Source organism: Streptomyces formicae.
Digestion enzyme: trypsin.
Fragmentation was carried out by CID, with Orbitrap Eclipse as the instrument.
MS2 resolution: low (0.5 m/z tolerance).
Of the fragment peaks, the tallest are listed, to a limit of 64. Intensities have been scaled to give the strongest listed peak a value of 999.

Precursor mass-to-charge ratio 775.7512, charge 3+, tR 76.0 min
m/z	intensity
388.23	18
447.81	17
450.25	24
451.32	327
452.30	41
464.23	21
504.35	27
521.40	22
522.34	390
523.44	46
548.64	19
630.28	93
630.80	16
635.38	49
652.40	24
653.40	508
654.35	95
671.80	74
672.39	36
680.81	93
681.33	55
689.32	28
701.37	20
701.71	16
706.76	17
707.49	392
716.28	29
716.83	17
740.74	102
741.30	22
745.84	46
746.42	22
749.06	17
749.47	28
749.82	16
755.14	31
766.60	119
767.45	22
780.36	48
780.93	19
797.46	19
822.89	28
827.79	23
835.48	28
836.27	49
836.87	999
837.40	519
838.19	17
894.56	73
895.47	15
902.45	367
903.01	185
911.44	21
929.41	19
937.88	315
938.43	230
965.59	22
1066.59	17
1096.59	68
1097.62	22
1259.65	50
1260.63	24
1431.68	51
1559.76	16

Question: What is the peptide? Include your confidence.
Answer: (tmtpro)-YTLDGGGQYTAQIMAK(tmtpro)
Certainty: 99%
Alternative assignments: n/a

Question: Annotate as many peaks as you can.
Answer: 451.32: y1 | 522.34: y2 | 653.40: y3 | 766.60: y4 | 894.56: y5 | 965.59: y6 | 1066.59: y7 | 822.89: y13^2 | 797.46: b4 | 911.44: b6 | 1096.59: b8 | 1259.65: b9 | 630.28: b9^2 | 680.81: b10^2 | 1431.68: b11 | 716.28: b11^2 | 1559.76: b12 | 780.36: b12^2 | 836.87: b13^2 | 902.45: b14^2 | 937.88: b15^2 | 504.35: y2-18 | 635.38: y3-18 | 749.47: y4-17 | 671.80: b10-18^2 | 707.49: b11-18^2 | 452.30: y1+i | 523.44: y2+i | 654.35: y3+i | 767.45: y4+i | 895.47: y5+i | 1097.62: b8+i | 1260.63: b9+i

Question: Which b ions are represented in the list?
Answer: b4, b6, b8, b9, b10, b11, b12, b13, b14 and b15.

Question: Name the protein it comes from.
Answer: Tellurium resistance protein TerD (KY5_1896c, A0A291Q650), residues 144 to 159; number of other genes with the same peptide: 1.